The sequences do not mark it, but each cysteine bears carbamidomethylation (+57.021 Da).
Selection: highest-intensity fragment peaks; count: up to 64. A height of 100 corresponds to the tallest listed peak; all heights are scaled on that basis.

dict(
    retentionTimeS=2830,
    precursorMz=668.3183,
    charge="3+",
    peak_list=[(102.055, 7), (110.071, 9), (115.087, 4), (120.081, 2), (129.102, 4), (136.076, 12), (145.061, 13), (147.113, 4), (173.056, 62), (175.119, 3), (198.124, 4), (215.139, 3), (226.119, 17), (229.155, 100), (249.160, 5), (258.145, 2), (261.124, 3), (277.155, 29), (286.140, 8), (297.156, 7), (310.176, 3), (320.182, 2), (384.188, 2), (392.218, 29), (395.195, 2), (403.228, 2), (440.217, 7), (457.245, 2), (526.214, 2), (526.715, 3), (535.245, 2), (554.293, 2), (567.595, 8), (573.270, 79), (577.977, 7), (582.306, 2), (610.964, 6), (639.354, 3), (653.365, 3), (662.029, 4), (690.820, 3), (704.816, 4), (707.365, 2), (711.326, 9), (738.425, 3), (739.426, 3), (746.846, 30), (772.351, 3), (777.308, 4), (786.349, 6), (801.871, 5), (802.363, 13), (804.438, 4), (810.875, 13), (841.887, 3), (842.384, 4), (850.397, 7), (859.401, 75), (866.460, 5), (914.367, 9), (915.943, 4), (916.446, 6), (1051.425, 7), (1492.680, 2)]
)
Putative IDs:
1) [Carbamyl]-ELPQASGLLHHCCFYK [almost certain, 99%]
Modified residues: carbamylation on the N-terminus
Chemical formula: C88H131N25O25S2
Precursor mass error: +7.0 ppm
Matched intensity: 64%
Backbone bonds with an ion: 11 of 15
Source protein: Amine oxidase [copper-containing] 3 (AOC3, Q16853)
Protein's organism: Homo sapiens
Annotation: 102.055 imm E | 110.071 imm H | 120.081 imm F | 129.102 y1-18 | 136.076 imm Y | 145.061 a1 | 147.113 y1 | 173.056 b1 | 198.124 internal-PQ-28 | 226.119 internal-PQ | 258.145 a2 | 286.140 b2 | 297.156 internal-PQA | 310.176 y2 | 384.188 internal-PQAS | 440.217 y3-17 | 457.245 y3 | 526.214 y7(2+) | 526.715 y7(2+) M+1 | 554.293 internal-PQASGL | 573.270 y14(3+) | 610.964 y15(3+) | 711.326 y11(2+) | 746.846 y12(2+) | 777.308 y5 | 801.871 y13-18(2+) | 802.363 y13-17(2+) | 810.875 y13(2+) | 850.397 y14-18(2+) | 859.401 y14(2+) | 914.367 y6 | 915.943 y15(2+) | 916.446 y15(2+) M+1 | 1051.425 y7 | 1492.680 y12

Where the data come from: The specimen is from Homo sapiens. The sample: clinical group: histologically normal; time: adult; material: lung; extract: basic reversed-phase peptide fractionation; method: basic reversed-phase fractionation, LTQ Orbitrap Velos; fraction: 16. The enzyme used for digestion was trypsin. MS2 fragmentation method: HCD.